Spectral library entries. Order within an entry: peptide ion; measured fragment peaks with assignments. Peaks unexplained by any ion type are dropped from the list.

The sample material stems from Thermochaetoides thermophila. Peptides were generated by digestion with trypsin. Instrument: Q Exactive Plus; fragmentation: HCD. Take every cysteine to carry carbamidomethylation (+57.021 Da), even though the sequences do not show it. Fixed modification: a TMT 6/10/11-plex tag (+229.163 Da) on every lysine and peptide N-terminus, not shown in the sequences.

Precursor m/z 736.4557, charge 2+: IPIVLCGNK
[230.170,100] "tag ion"
[310.212,6] "PIV internal"
[315.258,53] "a1+"
[343.253,71] "b1+"
[376.275,27] "y1+"
[547.338,13] "y3+"
[553.390,5] "b3+"
[565.335,5] "y8++"
[652.458,7] "b4+"
[707.369,20] "y4+"
[820.454,24] "y5+"
[919.521,15] "y6+"
[1129.658,97] "y8+"
Estimated probability: 99%